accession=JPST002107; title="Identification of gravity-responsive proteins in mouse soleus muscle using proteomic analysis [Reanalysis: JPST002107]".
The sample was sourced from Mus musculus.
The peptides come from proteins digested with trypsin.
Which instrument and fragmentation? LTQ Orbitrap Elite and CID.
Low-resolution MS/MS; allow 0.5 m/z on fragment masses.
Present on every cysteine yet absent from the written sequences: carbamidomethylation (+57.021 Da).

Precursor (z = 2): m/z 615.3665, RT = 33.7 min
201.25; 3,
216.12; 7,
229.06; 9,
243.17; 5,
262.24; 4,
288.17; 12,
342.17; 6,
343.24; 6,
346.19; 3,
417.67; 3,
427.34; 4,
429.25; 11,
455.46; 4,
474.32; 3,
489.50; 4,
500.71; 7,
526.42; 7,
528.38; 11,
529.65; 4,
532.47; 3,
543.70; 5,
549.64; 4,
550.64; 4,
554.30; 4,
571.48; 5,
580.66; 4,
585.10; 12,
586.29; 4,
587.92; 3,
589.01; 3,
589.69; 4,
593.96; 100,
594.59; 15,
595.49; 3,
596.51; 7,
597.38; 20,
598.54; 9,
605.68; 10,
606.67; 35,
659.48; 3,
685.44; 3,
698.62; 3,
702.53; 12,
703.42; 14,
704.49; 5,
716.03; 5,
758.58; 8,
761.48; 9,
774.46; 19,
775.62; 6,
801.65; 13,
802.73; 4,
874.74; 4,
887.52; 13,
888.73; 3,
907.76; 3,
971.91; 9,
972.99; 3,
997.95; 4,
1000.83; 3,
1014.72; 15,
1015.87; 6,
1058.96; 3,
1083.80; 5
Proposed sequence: no confident match
Observed mass: 1228.718 Da